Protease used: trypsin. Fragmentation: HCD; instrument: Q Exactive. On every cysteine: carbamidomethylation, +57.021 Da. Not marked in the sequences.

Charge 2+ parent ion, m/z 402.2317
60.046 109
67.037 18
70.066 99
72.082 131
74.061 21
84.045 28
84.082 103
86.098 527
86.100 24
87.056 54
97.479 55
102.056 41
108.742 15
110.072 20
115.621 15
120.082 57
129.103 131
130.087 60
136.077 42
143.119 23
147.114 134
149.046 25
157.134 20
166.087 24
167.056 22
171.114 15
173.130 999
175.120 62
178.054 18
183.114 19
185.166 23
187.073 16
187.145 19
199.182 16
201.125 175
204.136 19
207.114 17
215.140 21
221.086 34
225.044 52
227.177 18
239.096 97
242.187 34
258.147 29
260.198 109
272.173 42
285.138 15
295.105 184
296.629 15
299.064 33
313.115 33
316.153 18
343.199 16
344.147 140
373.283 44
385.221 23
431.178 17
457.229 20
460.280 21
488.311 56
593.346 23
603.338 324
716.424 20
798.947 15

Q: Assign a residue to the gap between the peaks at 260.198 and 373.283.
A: Taking the difference yields 113.085, in agreement with leucine or isoleucine (L/I), residue mass 113.084.

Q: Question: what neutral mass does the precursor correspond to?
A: Evaluating 2 × (m/z − 1.00728) gives 802.449 Da.

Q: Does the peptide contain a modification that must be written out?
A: None.

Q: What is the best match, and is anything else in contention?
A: ISDDLIK
Confidence: probable, 95%
Next best: none

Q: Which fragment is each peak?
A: a2 at 173.13; immonium L/I at 86.10; y5 at 603.34; b2 at 201.13; int(DDL) at 344.15; y1 at 147.11; y1-H2O at 129.10; immonium S at 60.05; y2 at 260.20; immonium K-NH3 at 84.08; y1-NH3 at 130.09; y4 at 488.31; y3 at 373.28; y2-H2O at 242.19; int(DDLI) at 457.23; b2-H2O at 183.11; b3 at 316.15; int(LI) at 227.18; b4 at 431.18; int(LI-CO) at 199.18

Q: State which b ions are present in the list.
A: b2, b3 and b4.

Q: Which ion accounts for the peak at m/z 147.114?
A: m/z 147.114: y1, the last residue (K), charge 1+.

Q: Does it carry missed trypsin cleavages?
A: None present.